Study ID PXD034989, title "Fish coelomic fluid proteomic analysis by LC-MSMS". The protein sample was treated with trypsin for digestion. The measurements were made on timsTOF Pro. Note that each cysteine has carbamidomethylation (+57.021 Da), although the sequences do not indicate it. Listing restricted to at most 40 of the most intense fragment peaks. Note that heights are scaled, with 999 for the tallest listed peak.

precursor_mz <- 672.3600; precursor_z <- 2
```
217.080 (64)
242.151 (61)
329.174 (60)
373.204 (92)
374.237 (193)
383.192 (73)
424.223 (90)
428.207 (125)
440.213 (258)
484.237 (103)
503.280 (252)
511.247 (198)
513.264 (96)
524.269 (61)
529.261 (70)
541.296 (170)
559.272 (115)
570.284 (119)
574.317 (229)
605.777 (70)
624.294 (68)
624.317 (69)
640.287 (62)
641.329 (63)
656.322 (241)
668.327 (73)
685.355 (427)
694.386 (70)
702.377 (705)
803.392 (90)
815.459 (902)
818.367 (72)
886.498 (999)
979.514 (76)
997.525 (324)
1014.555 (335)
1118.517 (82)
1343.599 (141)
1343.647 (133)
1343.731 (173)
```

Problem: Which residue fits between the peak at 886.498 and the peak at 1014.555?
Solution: That is a gap of 128.057, so it matches glutamine (Q) (residue mass 128.059).

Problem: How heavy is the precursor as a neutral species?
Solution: 1342.705 Da, found by subtracting 1.00728 from the m/z and multiplying the difference by 2.

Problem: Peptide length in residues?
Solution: It contains 12 residues.

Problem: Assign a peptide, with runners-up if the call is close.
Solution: ESIQAIQAEVQK, probability 0.99

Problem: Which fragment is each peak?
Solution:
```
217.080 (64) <b2>
242.151 (61) <internal-IQ>
329.174 (60) <none>
373.204 (92) <none>
374.237 (193) <y3>
383.192 (73) <none>
424.223 (90) <none>
428.207 (125) <none>
440.213 (258) <b4-H2O>
484.237 (103) <none>
503.280 (252) <y4>
511.247 (198) <b5-H2O>
513.264 (96) <none>
524.269 (61) <none>
529.261 (70) <b5>
541.296 (170) <none>
559.272 (115) <none>
570.284 (119) <none>
574.317 (229) <y5>
605.777 (70) <none>
624.294 (68) <none>
624.317 (69) <none>
640.287 (62) <none>
641.329 (63) <none>
656.322 (241) <none>
668.327 (73) <none>
685.355 (427) <y6-NH3>
694.386 (70) <none>
702.377 (705) <y6>
803.392 (90) <none>
815.459 (902) <y7>
818.367 (72) <none>
886.498 (999) <y8>
979.514 (76) <none>
997.525 (324) <y9-NH3>
1014.555 (335) <y9>
1118.517 (82) <none>
1343.599 (141) <none>
1343.647 (133) <none>
1343.731 (173) <none>
```

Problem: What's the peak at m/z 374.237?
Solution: m/z 374.237 is due to y3, that is, the last 3 residues (VQK), charge 1+.

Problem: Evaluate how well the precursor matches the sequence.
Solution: The calculated m/z is 672.3619, so the error is -2.8 ppm.